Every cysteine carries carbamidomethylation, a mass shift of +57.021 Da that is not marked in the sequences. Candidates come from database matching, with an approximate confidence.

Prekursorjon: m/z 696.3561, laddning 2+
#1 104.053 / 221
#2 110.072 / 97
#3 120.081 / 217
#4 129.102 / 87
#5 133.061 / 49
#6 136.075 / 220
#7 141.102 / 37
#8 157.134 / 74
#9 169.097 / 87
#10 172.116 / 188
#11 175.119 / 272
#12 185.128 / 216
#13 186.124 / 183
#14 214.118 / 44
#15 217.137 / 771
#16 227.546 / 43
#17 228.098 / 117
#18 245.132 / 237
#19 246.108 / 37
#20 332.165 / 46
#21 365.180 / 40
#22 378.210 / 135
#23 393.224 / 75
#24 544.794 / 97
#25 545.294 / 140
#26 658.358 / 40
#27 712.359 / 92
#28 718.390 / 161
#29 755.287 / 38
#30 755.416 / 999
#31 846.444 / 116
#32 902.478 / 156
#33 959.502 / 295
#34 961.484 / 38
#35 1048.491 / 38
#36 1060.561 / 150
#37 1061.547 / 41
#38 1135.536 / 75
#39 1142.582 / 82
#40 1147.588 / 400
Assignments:
104.053 immonium M
120.081 immonium F
157.134 internal AI-CO
175.119 y1+
185.128 internal AI
217.137 a2+
228.098 internal STG-H2O
245.132 b2+
246.108 internal STG
332.165 b3+
378.210 y7++
658.358 y6+
755.416 y7+
902.478 y8+
959.502 y9+
1060.561 y10+
1147.588 y11+
Best hit: MLSTGFPNANAIR
Confidence: possible
Alternative assignments: MLSTGFPNANALR - possible
I/L variants: identical fragment masses.
Neutral mass: 1390.698 Da

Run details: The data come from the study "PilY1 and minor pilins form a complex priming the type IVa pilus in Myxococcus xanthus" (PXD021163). Sampled organism(s): Myxococcus xanthus DK 1622. Sample details: strain: DK1622 derivative. Protease used: trypsin. Data were collected on Q Exactive.